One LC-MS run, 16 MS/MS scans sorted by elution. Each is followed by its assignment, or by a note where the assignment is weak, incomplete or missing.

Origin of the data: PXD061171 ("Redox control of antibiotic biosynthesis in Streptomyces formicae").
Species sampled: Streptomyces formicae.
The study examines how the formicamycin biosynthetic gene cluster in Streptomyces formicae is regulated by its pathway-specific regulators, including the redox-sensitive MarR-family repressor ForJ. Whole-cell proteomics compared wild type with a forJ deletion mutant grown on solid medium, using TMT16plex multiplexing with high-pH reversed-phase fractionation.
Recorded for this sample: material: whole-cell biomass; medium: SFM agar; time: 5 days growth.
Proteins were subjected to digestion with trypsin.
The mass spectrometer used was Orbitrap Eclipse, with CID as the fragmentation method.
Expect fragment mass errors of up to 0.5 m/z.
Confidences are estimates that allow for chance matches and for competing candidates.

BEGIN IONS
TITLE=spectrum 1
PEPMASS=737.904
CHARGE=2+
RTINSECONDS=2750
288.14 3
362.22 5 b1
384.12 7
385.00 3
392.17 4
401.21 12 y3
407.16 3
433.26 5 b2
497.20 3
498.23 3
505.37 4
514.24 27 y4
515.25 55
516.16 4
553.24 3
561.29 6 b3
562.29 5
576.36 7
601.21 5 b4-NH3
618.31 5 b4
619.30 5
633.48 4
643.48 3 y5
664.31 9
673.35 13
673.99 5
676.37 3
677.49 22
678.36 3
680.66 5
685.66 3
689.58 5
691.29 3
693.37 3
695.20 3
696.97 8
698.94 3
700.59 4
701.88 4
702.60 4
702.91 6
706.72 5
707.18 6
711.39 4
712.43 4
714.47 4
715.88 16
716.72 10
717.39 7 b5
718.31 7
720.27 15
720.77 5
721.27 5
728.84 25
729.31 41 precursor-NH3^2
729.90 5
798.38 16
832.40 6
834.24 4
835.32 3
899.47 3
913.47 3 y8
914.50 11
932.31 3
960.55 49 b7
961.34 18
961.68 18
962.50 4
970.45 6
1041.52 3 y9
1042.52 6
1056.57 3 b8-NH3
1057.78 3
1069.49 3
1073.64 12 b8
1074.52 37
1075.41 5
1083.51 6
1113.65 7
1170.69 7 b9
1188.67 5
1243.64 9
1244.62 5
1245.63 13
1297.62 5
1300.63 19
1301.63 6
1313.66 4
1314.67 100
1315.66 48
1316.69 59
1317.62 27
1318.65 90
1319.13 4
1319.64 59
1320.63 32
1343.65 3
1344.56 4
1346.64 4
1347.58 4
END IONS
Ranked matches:
  [+304.2071]-GAQGVNELPER via the M+1 peak (0.65)
  [+304.2071]-GAQGVN[+0.9840]ELPER (0.25)
Deamidation and a 13C precursor both add about 1 Da.

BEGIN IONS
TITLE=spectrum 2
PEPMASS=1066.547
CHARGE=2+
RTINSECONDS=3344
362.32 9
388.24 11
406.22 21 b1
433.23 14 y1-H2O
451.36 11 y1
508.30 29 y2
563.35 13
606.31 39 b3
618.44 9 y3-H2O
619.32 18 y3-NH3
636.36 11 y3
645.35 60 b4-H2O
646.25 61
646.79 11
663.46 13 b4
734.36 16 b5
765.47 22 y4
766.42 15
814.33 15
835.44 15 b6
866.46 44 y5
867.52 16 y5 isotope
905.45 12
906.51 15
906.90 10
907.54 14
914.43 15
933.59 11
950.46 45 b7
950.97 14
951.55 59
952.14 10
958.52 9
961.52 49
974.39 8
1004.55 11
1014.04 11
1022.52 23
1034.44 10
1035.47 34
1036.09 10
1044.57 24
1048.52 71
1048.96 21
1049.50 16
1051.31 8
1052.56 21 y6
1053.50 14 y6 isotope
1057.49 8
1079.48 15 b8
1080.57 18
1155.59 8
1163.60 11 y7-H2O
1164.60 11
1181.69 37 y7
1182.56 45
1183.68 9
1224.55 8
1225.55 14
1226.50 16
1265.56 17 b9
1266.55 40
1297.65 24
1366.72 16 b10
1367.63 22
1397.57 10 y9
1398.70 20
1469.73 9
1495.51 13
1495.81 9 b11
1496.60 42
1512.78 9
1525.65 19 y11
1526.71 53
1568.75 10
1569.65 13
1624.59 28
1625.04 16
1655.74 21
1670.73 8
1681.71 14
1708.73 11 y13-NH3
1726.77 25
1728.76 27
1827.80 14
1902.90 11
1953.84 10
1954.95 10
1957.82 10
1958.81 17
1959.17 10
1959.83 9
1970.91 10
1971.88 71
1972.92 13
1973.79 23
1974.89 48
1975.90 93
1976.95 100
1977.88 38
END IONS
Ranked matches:
  [+304.2071]-TAEGATDEWTEQGK[+304.2071] via the M+1 peak (0.98)

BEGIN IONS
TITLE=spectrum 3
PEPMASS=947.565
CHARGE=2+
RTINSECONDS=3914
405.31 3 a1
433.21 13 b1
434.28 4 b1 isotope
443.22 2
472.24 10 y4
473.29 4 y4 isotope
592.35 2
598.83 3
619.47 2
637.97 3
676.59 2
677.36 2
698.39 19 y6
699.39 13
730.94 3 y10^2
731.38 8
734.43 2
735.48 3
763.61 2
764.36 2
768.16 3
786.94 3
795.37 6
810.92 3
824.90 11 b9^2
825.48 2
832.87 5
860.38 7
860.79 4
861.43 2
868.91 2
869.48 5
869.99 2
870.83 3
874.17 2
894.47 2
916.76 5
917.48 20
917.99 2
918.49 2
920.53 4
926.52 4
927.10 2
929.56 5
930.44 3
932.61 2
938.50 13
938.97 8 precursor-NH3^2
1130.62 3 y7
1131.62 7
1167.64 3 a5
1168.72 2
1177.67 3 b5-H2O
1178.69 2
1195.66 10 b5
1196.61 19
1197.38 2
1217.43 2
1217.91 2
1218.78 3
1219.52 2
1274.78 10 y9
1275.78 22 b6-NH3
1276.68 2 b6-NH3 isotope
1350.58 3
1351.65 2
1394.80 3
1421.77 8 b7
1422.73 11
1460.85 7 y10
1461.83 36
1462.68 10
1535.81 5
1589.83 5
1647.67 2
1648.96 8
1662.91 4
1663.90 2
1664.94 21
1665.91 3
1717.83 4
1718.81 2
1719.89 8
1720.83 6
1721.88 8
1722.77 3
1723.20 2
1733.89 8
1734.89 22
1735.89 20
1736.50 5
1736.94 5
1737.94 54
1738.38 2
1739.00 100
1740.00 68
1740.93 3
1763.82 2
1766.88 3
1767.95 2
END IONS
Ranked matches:
  [+304.2071]-QWGSK[+304.2071]PELIAR via the M+1 peak (0.98)

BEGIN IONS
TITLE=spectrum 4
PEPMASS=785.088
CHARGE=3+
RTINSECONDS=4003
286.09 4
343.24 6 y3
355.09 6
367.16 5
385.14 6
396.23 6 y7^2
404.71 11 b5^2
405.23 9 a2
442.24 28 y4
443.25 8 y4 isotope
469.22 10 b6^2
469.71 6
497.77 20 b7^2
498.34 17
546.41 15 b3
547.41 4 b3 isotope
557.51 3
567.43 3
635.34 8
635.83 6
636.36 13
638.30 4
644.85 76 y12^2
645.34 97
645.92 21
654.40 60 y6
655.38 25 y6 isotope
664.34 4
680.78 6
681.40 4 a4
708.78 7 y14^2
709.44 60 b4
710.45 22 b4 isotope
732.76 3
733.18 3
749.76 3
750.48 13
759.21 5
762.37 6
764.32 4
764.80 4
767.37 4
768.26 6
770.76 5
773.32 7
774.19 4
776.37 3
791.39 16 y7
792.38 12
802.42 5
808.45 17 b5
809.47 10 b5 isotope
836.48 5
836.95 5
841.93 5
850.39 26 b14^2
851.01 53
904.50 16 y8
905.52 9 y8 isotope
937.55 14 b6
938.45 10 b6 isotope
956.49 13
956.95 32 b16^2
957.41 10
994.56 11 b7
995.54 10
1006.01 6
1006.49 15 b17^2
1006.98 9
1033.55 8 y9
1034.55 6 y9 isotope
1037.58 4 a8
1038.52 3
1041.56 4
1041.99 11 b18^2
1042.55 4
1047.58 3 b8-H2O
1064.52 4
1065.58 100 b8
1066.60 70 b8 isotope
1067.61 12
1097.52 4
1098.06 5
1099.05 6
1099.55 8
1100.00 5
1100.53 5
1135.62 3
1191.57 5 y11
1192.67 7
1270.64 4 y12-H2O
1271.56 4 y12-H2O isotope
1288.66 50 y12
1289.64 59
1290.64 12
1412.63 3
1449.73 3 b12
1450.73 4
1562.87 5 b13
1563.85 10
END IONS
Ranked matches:
  [+304.2071]-AGLYVEGAPGTEIHPDVAPR (0.99)

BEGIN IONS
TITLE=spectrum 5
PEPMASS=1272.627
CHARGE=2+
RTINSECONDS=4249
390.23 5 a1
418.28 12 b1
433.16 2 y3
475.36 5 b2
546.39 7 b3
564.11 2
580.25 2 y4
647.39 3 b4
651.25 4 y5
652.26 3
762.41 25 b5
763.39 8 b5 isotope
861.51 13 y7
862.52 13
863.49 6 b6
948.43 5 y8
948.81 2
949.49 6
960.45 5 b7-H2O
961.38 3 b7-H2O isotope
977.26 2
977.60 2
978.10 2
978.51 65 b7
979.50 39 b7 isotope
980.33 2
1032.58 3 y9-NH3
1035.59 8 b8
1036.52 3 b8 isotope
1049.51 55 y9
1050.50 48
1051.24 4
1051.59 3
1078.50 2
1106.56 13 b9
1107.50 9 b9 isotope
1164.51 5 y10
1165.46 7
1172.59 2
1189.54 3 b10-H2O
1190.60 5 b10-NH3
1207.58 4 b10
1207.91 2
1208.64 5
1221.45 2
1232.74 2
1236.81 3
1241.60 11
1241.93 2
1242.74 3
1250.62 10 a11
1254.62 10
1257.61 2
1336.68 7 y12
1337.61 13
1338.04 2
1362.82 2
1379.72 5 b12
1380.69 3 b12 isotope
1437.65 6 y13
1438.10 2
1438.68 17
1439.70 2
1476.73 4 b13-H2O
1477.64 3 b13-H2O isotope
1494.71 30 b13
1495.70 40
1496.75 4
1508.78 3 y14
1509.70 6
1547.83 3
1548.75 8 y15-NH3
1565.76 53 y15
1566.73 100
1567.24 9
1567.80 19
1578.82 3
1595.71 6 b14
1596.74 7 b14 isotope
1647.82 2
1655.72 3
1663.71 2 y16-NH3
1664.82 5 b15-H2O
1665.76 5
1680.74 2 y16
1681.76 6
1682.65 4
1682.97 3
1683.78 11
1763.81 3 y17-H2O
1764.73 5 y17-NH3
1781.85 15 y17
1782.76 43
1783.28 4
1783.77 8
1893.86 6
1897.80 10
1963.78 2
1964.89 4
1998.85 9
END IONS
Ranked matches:
  [+304.2071]-IGATDTDGATATDTSPLAFEER via the M+1 peak (0.99)

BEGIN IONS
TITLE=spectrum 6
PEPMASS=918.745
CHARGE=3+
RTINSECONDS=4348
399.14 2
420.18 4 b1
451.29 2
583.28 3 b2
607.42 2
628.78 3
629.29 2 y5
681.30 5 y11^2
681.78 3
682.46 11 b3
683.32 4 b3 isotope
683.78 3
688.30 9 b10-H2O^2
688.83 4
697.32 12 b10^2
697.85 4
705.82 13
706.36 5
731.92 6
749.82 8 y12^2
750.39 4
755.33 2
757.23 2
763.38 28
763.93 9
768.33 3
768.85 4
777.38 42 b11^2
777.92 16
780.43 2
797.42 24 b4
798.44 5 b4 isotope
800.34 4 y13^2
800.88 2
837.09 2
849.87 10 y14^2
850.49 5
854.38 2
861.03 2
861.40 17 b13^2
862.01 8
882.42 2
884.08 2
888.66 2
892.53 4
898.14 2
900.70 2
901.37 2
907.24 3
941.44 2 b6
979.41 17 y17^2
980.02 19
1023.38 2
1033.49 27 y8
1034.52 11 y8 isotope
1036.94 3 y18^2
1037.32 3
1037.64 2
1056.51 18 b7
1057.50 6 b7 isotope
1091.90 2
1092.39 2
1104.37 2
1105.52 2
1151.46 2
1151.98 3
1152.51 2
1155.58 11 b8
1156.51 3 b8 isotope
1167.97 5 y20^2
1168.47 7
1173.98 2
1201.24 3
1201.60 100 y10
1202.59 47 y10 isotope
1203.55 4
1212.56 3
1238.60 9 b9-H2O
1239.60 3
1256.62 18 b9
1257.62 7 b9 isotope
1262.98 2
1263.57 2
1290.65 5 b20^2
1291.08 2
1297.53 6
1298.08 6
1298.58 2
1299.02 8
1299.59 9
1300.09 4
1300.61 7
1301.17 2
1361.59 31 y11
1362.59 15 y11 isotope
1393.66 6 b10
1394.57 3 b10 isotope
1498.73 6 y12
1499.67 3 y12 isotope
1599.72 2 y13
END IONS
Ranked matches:
  [+304.2071]-DYVN[+0.9840]GSDVTHC[+57.0215]PAPC[+57.0215]FGYSFR (0.98)

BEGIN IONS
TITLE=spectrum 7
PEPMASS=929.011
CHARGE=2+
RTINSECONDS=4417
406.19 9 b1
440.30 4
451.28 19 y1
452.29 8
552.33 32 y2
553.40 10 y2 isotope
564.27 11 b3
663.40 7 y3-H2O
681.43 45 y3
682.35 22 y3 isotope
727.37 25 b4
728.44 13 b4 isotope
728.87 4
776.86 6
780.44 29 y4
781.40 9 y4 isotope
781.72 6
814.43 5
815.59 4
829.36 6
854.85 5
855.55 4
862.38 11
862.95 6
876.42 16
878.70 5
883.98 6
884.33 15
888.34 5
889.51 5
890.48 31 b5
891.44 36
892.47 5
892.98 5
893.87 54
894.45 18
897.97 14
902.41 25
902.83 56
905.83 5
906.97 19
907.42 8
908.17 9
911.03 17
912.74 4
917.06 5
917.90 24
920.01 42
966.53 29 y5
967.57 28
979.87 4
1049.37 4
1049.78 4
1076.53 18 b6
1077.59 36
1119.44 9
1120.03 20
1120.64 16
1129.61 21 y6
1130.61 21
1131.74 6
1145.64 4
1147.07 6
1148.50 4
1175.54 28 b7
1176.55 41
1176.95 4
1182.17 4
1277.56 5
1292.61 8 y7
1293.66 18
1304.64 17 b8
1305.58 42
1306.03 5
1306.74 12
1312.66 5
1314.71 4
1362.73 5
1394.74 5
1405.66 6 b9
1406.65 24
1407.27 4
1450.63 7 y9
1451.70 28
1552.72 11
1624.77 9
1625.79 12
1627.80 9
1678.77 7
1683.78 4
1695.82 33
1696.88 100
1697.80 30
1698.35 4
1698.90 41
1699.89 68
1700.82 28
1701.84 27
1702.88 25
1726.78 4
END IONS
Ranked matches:
  [+304.2071]-TGTYYWVETK[+304.2071] via the M+1 peak (0.99)

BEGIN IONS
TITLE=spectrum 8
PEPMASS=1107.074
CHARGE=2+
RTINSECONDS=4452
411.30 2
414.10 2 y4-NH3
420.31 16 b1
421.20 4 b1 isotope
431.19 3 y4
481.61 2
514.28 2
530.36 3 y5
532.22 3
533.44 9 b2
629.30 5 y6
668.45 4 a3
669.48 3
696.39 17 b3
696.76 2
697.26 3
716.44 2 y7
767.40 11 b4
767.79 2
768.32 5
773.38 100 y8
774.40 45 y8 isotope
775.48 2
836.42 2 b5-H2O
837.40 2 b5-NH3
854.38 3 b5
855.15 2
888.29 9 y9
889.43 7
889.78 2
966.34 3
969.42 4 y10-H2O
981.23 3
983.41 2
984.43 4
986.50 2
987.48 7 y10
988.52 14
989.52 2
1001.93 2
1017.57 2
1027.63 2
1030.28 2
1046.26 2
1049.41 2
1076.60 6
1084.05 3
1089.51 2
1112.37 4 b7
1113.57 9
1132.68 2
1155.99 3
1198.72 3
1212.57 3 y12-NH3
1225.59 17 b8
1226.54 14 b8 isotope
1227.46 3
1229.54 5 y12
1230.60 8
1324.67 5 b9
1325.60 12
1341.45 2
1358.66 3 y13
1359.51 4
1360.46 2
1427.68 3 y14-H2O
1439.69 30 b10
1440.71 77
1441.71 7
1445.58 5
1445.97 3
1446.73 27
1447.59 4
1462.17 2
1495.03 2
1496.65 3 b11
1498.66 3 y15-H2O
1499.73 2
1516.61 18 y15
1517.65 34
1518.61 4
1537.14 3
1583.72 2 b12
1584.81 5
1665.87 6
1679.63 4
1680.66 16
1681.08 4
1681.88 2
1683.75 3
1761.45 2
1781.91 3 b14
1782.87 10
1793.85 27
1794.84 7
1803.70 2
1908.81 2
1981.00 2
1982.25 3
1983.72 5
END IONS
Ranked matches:
  [+304.2071]-DLYASEEIVDGSVVGQAR via the M+1 peak (0.99)

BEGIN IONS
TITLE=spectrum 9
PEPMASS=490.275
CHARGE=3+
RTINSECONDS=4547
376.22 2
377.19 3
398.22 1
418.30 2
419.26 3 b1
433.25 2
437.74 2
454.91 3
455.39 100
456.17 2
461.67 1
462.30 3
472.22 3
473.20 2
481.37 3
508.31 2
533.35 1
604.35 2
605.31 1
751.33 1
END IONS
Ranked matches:
  [+304.2071]-NFGQIWVSGR via the M+1 peak (0.85)

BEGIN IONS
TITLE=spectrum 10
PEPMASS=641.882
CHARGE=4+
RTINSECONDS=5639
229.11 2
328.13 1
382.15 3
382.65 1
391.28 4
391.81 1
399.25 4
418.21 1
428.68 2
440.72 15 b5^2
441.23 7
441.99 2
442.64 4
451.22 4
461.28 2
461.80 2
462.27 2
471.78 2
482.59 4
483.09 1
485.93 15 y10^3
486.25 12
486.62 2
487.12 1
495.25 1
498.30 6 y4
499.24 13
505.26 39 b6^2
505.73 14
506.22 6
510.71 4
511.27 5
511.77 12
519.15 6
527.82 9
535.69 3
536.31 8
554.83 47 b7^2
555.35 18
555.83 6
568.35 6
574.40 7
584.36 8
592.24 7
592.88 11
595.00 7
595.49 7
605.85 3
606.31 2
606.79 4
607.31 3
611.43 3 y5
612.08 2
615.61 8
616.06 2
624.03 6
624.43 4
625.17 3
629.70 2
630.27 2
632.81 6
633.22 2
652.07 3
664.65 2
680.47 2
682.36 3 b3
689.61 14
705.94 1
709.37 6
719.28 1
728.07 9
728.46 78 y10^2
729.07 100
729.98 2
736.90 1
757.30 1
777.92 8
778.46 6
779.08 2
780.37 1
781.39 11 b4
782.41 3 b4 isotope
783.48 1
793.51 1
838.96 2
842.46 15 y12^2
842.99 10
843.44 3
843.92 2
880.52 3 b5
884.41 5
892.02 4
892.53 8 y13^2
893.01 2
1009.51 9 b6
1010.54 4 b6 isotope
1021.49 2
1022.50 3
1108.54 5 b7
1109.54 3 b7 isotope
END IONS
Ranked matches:
  [+304.2071]-EFTVVEVPDAEK[+304.2071]LPLLR via the M+1 peak (0.99)

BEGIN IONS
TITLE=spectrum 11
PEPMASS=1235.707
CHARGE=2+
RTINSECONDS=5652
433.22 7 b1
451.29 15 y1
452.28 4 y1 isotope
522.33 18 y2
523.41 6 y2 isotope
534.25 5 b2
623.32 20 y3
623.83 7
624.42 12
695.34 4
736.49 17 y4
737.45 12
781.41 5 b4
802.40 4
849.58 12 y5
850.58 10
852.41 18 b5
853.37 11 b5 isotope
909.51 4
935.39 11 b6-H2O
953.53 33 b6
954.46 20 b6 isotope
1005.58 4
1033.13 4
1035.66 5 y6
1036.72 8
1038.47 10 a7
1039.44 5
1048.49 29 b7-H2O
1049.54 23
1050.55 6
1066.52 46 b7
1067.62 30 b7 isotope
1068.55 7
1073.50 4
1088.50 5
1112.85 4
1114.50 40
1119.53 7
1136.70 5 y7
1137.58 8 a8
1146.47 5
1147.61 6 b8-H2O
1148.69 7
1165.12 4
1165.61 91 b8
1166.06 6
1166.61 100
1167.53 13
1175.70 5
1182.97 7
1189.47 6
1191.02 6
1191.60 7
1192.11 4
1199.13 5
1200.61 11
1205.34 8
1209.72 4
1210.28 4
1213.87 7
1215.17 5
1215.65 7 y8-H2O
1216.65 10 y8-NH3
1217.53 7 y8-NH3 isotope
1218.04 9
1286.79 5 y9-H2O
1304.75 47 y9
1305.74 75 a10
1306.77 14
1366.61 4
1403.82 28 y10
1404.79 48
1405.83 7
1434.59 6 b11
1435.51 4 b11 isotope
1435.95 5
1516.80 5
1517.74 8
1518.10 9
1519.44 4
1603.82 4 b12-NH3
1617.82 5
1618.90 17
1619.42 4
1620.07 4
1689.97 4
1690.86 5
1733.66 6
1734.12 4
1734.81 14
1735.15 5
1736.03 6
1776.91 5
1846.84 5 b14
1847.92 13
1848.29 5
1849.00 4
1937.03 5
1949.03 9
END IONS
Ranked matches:
  [+304.2071]-QTC[+57.0215]SATIVAPTWILTAK[+304.2071] via the M+1 peak (0.99)

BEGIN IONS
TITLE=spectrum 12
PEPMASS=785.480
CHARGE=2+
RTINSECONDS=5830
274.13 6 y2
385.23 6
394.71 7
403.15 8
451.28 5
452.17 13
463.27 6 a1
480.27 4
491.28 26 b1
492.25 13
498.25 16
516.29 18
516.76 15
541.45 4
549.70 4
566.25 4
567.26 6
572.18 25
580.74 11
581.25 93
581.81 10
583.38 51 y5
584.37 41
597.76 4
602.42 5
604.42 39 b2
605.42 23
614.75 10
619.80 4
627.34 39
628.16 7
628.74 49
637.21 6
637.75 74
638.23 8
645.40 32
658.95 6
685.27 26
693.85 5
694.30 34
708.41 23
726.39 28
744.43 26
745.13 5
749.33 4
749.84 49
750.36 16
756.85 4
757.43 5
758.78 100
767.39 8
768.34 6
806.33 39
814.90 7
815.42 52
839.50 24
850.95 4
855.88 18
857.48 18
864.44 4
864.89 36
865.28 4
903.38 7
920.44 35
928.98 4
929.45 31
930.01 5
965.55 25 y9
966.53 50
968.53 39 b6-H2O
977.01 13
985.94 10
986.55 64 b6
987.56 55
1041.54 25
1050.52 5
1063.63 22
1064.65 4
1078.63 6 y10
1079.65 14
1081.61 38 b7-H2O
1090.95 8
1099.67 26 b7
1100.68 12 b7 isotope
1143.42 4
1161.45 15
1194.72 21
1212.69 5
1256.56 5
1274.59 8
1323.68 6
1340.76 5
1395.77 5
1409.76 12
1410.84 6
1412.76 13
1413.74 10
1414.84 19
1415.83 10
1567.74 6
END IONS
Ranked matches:
  [+304.2071]-WIPGLDIPVVR via the M+1 peak (0.95)

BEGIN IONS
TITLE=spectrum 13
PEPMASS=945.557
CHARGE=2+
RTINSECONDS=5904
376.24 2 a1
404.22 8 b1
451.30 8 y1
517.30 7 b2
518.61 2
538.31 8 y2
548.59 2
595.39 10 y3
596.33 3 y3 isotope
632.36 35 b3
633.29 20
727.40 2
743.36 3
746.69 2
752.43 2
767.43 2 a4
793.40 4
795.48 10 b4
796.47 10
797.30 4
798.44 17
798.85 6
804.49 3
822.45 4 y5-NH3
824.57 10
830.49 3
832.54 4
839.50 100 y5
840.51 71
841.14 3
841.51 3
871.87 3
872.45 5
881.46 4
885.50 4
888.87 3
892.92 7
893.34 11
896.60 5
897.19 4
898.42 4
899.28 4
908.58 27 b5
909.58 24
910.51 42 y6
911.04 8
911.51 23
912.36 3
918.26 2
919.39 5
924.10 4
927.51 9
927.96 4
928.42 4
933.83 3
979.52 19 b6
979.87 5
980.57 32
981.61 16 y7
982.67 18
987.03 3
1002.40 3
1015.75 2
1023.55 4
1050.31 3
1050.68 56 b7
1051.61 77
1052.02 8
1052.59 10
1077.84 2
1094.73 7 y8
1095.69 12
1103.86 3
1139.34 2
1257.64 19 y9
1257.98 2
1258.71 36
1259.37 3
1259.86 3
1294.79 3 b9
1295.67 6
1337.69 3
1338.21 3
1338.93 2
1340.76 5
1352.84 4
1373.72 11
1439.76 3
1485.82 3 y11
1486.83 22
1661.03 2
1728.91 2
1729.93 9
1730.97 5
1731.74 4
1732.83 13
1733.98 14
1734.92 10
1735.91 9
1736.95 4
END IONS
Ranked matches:
  [+304.2071]-VLDYLAAPFGSK[+304.2071] via the M+1 peak (0.99)

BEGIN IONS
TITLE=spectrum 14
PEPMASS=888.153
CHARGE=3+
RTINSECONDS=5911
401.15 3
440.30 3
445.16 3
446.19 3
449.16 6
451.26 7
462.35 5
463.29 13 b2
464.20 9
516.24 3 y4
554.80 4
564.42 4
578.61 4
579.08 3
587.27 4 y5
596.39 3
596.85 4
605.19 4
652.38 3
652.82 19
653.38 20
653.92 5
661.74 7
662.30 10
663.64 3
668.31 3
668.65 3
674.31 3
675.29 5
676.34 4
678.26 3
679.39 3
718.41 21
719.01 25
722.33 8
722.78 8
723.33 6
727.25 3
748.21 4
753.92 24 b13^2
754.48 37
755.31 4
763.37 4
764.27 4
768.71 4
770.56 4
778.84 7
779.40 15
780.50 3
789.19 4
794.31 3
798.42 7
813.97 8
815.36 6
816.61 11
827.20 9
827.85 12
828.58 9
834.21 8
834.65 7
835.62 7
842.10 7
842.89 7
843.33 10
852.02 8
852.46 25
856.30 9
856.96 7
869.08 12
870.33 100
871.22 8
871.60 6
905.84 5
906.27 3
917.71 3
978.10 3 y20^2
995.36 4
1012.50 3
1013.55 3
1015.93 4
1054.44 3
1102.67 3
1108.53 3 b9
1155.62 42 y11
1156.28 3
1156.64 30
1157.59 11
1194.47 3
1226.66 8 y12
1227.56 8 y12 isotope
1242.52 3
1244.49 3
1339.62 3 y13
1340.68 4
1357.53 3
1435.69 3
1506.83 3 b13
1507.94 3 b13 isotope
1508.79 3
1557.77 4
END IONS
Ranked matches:
  [+304.2071]-ASFPTASAATILAPEADGVADLLR via the M+1 peak (0.90)

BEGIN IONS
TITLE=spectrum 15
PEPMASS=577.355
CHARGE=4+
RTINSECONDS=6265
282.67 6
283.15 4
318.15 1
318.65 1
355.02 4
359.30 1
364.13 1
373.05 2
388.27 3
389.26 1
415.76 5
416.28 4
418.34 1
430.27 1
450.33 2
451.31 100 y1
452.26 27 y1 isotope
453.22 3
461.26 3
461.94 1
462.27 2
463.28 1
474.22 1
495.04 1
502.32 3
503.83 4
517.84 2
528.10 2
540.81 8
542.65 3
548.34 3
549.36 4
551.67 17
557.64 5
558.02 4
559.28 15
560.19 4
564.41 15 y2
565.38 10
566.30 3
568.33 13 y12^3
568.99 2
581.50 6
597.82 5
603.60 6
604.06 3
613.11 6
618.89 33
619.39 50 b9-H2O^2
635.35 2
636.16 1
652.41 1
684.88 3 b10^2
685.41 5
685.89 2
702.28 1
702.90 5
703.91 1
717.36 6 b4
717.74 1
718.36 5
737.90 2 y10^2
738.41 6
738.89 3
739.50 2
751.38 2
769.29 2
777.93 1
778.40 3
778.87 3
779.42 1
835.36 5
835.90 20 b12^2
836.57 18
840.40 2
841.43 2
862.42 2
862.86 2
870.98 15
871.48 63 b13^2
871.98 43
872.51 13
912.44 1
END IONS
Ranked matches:
  [+304.2071]-LLADLATRPLWDALK[+304.2071] via the M+2 peak (0.99)

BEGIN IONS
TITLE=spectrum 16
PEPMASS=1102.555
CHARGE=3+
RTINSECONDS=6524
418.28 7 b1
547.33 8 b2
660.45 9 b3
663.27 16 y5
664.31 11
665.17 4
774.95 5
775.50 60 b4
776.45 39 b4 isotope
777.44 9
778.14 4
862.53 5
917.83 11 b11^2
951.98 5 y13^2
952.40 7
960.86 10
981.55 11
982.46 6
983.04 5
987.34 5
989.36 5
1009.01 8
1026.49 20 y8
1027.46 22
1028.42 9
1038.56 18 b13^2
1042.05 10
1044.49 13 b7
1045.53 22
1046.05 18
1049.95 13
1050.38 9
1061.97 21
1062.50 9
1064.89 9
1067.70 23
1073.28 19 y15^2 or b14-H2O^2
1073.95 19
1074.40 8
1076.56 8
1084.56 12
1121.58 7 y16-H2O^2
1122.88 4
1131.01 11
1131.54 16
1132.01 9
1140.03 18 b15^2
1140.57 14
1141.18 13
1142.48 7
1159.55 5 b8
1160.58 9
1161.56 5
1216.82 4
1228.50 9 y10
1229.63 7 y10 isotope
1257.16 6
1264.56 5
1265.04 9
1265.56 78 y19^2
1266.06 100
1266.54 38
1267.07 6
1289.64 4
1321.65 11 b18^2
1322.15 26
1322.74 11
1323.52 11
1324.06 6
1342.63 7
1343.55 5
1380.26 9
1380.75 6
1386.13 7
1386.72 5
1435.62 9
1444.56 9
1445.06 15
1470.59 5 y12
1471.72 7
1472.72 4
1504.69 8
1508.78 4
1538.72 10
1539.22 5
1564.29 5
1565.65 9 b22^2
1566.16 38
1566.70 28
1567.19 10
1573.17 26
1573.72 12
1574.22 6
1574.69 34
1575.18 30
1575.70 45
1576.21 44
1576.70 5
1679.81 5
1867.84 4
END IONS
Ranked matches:
  [+304.2071]-IELDGPDDELK[+304.2071]ELSDTFDEMLDR via the M+2 peak (0.99)